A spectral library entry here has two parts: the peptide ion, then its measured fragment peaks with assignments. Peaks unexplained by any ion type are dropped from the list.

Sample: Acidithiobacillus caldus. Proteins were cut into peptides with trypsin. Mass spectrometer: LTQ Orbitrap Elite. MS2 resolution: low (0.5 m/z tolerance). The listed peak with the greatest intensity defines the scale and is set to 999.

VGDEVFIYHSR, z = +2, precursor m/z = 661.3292
262.1	103	y2
272.1	78	b3
399.2	204	y3
401.2	191	b4
472.3	138	a5
500.3	174	b5
516.8	106	y8-H2O++
525.8	123	y8++
562.3	964	y4
563.3	152	y4 iso1
583.3	94	y9++
611.9	283	y10++
647.4	212	b6
652.3	614	precursor-H2O++
675.4	351	y5
760.5	189	b7
761.5	79	b7 iso1
822.5	999	y6
823.5	301	y6 iso1
921.6	207	y7
922.6	80	y7 iso1
1060.6	144	b9
ID confidence: 99%

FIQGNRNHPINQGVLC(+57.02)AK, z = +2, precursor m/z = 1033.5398
491.2	125	y4
647.3	140	y6
758.4	93	y7-NH3
788.4	113	b14++
830.4	148	b7
831.4	100	b7 iso1
844.9	120	b15++
889.4	225	y8
890.4	105	y8 iso1
961.0	370	b17++
967.4	999	b8
968.4	633	b8 iso1
1025.0	566	precursor-H2O++
1025.5	635	precursor-NH3++
1099.5	619	y10
1100.5	410	y10 iso1
1149.6	86	a10
1177.6	209	b10
1178.6	185	b10 iso1
1291.6	127	b11
1292.6	112	b11 iso1
1419.7	164	b12
1420.6	166	b12 iso1
1575.7	155	b14
1576.7	179	b14 iso1
ID confidence: 99%

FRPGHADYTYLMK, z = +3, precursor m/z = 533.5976
298.1	999	b5++
304.1	231	b2
333.7	589	b6++
391.7	152	b7++
472.8	333	b8++
527.6	822	precursor-H2O+++
577.4	346	b5-H2O
595.3	513	b5
604.8	549	b10++
648.4	479	y11++
655.4	544	y5
661.4	907	b11++
726.8	261	b12++ or y12++
818.4	649	y6
819.5	272	y6 iso1
933.4	383	y7
1004.5	497	y8
ID confidence: 99%